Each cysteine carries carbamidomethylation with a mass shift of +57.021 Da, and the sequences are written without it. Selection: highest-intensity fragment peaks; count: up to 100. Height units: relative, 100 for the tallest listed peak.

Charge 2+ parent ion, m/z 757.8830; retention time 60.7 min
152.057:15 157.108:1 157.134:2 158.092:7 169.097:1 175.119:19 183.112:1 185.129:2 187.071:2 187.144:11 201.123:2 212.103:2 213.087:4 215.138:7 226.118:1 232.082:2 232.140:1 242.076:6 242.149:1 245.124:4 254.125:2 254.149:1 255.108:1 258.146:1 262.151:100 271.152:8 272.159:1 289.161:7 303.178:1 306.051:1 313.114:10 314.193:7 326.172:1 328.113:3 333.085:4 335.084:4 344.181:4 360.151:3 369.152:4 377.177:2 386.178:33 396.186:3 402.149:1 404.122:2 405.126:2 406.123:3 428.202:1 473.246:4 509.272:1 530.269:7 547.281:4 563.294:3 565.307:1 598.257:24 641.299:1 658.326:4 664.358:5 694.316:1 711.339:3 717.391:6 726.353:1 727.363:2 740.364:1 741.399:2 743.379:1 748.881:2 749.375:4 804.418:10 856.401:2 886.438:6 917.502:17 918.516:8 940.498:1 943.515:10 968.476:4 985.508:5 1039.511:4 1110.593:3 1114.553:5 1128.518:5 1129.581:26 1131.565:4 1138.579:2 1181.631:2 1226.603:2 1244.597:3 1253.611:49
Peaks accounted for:
157.108 y1-H2O+
157.134 internal-LA-CO
158.092 y1-NH3+
175.119 y1+
183.112 internal-IS-H2O
185.129 internal-LA
201.123 internal-IS
213.087 internal-DP
242.149 internal-GLA
245.124 y2-NH3+
254.125 b3-NH3+
258.146 internal-ISG
262.151 y2+
271.152 b3+
326.172 internal-PDI
328.113 internal-DPD
360.151 y3-NH3+
369.152 b4-NH3+
377.177 y3+
386.178 b4+
428.202 b9++
547.281 y5+
598.257 b6+
694.316 b7-NH3+
711.339 b7+
717.391 y7+
748.881 p-H2O++
749.375 p-NH3++
804.418 y8+
917.502 y9+
968.476 b10+
1039.511 b11+
1110.593 a12+
1129.581 y11+
1138.579 b12+
1226.603 y12-H2O+
1244.597 y12+
1253.611 b13+
Peptide: GGRDPDISGLAVDSR (0.99)
PTMs: none; Chemical formula: C61H103N21O24; Calculated monoisotopic mass: 1513.7485 Da; Error: +2.0 ppm; Matched intensity: 67%; Backbone bonds with an ion: 11 of 14; Organism: Ruegeria pomeroyi; Observed mass: 1513.751 Da

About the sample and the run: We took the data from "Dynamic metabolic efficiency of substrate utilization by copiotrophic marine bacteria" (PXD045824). Species listed for the study: Alteromonas macleodii and Ruegeria pomeroyi DSS-3. Sample conditions: strain: DSS-3; material: cells; medium: glucose + acetate. enzyme=trypsin. What were the spectra measured on? Orbitrap Fusion.